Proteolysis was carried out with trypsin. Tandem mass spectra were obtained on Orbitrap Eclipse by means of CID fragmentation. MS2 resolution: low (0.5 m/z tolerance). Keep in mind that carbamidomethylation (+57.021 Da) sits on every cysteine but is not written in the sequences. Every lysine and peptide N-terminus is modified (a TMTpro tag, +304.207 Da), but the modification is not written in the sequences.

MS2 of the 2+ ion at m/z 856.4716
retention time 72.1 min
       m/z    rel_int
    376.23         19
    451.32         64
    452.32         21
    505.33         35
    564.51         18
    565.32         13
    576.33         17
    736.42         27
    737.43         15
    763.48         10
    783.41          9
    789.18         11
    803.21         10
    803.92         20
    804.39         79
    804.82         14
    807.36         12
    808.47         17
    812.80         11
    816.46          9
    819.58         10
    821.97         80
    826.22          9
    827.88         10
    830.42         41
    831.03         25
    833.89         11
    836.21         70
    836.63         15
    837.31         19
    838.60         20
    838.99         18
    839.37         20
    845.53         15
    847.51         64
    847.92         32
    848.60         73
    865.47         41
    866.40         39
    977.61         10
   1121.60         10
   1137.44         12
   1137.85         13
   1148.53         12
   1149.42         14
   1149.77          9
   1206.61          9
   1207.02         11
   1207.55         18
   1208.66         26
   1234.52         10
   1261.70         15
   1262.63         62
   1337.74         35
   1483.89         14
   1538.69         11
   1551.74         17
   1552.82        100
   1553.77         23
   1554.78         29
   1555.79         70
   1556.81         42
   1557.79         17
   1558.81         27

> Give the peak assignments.
y1 +K = 451.32, y2 +L = 564.51, y7 = 1207.55, b1 +A = 376.23, b2 +E = 505.33, b3 +A = 576.33, b4 +C = 736.42, b5 +E = 865.47, b7 +PW = 1148.53, b8 +L = 1261.70, prec-H2O^2 = 847.92, y1 13C = 452.32, b4 13C = 737.43

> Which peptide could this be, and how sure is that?
  AEACEPWLK - 99%

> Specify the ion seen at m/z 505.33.
m/z 505.33 is identified as b2, representing the first 2 residues (AE), charge 1+.

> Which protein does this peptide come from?
Glutamate--tRNA ligase (gltX, A0A291QH24), residues 342 to 350.

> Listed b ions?
b1, b2, b3, b4, b5, b7 and b8.

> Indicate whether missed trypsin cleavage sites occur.
It has none.